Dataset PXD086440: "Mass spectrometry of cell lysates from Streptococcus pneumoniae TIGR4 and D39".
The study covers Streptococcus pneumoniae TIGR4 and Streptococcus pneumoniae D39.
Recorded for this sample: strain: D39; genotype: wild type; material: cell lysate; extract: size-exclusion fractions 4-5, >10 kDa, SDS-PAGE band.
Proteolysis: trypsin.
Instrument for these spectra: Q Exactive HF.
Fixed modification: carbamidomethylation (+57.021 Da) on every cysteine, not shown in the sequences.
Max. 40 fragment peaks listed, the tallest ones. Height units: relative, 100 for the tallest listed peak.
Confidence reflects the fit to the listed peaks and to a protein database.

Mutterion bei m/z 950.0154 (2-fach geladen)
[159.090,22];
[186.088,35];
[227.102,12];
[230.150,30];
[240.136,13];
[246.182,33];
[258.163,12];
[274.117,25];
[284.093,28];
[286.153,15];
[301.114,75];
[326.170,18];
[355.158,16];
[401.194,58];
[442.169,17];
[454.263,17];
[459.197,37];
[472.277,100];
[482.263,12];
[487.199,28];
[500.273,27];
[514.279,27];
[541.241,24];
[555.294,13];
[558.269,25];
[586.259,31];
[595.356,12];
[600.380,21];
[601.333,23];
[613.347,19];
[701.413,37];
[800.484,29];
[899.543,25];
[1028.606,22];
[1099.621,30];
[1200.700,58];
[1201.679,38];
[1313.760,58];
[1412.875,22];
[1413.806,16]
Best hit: GQDWVITAEVVTKPEVK
Certainty: 99%
Chemical formula: C86H139N21O27 | Mass error: +0.7 ppm | Intensity explained: 68% | Bond coverage: 13 of 16 | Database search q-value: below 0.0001
Peak identities: 246.18 (y2), 472.28 (y4), 600.38 (y5), 701.41 (y6), 800.48 (y7), 899.54 (y8), 1028.61 (y9), 1099.62 (y10), 1200.70 (y11), 1313.76 (y12), 186.09 (b2), 301.11 (b3), 487.20 (b4), 586.26 (b5), 454.26 (y4-H2O), 284.09 (b3-NH3), 459.20 (a4), 558.27 (a5), 227.10 (int(PE)), 230.15 (int(TK)), 286.15 (int(WV)), 326.17 (int(PEV)), 159.09 (immonium W)